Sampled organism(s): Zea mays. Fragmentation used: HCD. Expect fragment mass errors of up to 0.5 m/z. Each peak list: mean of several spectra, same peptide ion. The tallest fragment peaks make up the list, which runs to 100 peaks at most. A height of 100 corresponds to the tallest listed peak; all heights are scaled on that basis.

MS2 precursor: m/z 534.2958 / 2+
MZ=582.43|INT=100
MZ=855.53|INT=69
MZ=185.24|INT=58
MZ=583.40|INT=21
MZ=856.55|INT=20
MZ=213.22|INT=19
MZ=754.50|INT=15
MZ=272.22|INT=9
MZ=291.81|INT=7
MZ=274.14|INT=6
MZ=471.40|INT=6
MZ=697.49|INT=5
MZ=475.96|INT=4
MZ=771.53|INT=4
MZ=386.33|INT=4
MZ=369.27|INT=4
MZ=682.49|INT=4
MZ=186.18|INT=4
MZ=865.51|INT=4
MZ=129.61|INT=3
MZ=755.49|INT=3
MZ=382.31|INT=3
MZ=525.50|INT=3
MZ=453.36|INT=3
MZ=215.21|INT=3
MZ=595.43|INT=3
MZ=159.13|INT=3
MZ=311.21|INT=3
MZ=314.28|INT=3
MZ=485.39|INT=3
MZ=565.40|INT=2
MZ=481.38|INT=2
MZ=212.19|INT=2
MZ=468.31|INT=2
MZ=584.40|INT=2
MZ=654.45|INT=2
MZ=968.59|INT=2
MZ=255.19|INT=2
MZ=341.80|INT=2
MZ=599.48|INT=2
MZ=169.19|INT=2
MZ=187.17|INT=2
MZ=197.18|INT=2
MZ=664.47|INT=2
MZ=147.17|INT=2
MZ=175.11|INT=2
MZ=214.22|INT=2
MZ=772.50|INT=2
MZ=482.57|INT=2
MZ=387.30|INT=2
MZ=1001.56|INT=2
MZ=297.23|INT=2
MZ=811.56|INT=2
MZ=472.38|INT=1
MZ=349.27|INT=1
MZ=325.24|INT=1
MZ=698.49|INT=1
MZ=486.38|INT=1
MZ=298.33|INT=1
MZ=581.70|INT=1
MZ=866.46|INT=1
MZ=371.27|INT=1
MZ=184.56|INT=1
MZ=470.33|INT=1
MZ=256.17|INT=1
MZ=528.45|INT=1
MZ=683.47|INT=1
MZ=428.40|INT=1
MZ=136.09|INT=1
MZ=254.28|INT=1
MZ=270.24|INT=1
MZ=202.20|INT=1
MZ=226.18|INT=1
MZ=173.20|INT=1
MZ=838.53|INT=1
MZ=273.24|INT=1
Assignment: VITGDPVNPR (prob. 0.99)
Mods: none; Theoretical neutral mass: 1066.5771 Da; Bonds covered: 8 of 9; Order not shown by the fragments: P9-R10
Matched peaks: y5 582.43; y8 855.53; a2 185.24; b6 583.40; y8 iso1 856.55; b2 213.22; y7 754.50; y2 272.22; y5++ 291.81; y6 697.49; y3 386.33; y3-NH3 369.27; b7 682.49; y7 iso1 755.49; parent-H2O++ 525.50; b3 314.28; y4 485.39; b6 iso1 584.40; a7 654.45; y9 968.59; y2-NH3 255.19; y3 iso1 387.30; y6 iso1 698.49; b7 iso1 683.47